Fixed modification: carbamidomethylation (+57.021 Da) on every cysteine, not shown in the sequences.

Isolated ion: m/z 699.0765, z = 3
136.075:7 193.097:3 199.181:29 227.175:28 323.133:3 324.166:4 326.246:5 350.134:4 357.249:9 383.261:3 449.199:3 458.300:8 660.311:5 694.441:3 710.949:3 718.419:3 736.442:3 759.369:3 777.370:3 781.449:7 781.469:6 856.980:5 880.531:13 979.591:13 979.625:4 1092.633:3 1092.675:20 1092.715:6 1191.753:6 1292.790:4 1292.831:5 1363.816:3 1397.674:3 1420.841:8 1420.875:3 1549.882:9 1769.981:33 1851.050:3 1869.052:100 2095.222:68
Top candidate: IIVGYEGATVLVVSHVTPIK (99%)
Mods: none | Calculated monoisotopic mass: 2094.2089 Da | Error: -0.6 ppm | Matched intensity: 88% | Bond coverage: 15 of 19 | Stretches of unproven order: H15-V16, P18-K20
Fragment assignments:
136.075,imm Y
199.181,a2
227.175,b2
324.166,VSH internal
326.246,b3
350.134,GYE internal
357.249,y3
383.261,b4
449.199,VGYE internal
458.300,y4
694.441,y6
710.949,y14^2
781.449,y7
856.980,y16^2
880.531,y8
979.591,y9
1092.675,y10
1191.753,y11
1292.790,y12
1363.816,y13
1420.841,y14
1549.882,y15
1769.981,y17
1851.050,y18-H2O
1869.052,y18
2095.222,p

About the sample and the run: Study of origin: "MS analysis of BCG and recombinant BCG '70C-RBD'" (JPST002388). Sample details: organism: Mycobacterium bovis BCG; medium: Sauton medium; extract: SDS-PAGE gel band, in-gel trypsin digest. The digestion used trypsin. MS instrument: TripleTOF 5600.